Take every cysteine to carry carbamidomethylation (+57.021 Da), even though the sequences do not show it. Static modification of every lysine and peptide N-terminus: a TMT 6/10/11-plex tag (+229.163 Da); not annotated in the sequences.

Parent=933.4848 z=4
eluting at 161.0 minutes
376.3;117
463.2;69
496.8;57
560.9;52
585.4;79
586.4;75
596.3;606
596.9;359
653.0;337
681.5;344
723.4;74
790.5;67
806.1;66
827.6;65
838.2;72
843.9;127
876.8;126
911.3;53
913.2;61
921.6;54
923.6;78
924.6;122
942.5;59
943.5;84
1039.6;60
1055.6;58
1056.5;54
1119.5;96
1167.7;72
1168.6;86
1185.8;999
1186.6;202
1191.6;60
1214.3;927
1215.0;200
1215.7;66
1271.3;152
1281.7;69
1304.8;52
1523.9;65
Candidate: TAIAM(ox)GMAQALGPDTPFTAIAGSEIFSLEMSK
Confidence: fair, 70%
Alternative assignments: TAIAMGM(ox)AQALGPDTPFTAIAGSEIFSLEMSK - speculative, 20%
Localization is not certain.
Neutral mass: 3729.910 Da
Fragment ions for the leading candidate: 376.3 y1, 463.2 y2, 496.8 b8++, 560.9 b9++, 586.4 b4, 596.3 b10++, 653.0 b11++, 681.5 b12++, 723.4 y4, 790.5 b6, 921.6 b7, 923.6 y6, 1185.8 y20++, 1191.6 b10, 1214.3 y21++, 1304.8 b11

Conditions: In terms of species, the sample is from Homo sapiens. Recorded for this sample: fraction: 5. Enzymatic digestion was performed using trypsin. The fragmentation method was CID, and the measurements were made on Orbitrap Fusion Lumos. The fragment scans are low resolution (about ±0.5 m/z).